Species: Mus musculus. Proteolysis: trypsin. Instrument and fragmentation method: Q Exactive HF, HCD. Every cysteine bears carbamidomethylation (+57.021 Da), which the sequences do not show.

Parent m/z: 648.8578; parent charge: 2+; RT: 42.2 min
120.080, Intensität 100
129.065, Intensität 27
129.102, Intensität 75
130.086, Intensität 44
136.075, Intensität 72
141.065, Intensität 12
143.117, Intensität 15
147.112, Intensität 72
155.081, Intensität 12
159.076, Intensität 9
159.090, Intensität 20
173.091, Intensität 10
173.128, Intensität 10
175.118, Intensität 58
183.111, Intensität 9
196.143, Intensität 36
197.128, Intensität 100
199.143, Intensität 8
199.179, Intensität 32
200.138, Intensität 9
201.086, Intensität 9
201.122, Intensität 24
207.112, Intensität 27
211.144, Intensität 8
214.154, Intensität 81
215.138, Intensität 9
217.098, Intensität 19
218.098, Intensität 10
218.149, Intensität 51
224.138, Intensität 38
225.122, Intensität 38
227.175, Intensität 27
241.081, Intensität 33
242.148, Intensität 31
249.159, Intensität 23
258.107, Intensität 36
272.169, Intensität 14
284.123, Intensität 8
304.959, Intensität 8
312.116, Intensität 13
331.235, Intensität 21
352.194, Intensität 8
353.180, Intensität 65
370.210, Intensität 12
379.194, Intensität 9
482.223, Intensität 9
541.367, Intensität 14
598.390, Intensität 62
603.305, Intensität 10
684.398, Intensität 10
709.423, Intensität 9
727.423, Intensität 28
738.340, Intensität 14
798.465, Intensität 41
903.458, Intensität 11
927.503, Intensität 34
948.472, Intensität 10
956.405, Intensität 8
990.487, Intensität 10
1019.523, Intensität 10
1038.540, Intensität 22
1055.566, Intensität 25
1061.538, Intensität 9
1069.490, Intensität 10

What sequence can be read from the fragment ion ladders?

Precursor m/z = 648.8578, charge = 2+, neutral mass = 1295.701 Da.

y ladder, read from the C-terminal end, beginning with water plus a proton (19.018):
y1 147.112: +128.094 = K
y2 218.149: +71.037 = A
y3 331.235: +113.086 = L/I
y5 541.367: +210.132 = a gap (could be L/I + P, in either order)
y6 598.390: +57.023 = G
y7 727.423: +129.033 = E
y8 798.465: +71.042 = A
y9 927.503: +129.038 = E
y10 1055.566: +128.063 = Q
Delta (MH+ - last y): 241.14 = a gap (could be L/I + Q, in either order)

b ladder, starting at 1.007 for a proton, read from the N-terminus:
b2 242.148: +241.141 = a gap (could be L/I + Q, in either order)
b3 370.210: +128.062 = Q

Combined: (241.141 Da)QEAEG(210.132 Da)LAK. These steps give only the mass of each gap. I and L are not distinguished.

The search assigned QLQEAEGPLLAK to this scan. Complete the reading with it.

QL accounts for the 241.141 gap (calc. 241.143).
PL accounts for the 210.132 gap (calc. 210.137).
Peptide mass: 1295.709 Da (calculated).

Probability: 99%
Peak labels: 129.102 is y1-H2O, 130.086 is y1-NH3, 147.112 is y1, 155.081 is internal GP, 173.091 is internal EA-CO, 199.179 is internal LL-CO, 200.138 is y2-H2O, 201.086 is internal EA, 201.122 is y2-NH3, 211.144 is internal PL, 214.154 is a2, 218.149 is y2, 224.138 is b2-H2O, 225.122 is b2-NH3, 227.175 is internal LL, 242.148 is b2, 258.107 is internal QE, 284.123 is internal EGP, 331.235 is y3, 352.194 is b3-H2O, 353.180 is b3-NH3, 370.210 is b3, 482.223 is b4-NH3, 541.367 is y5, 598.390 is y6, 709.423 is y7-H2O, 727.423 is y7, 738.340 is b7-H2O, 798.465 is y8, 927.503 is y9, 948.472 is b9-H2O, 1038.540 is y10-NH3, 1055.566 is y10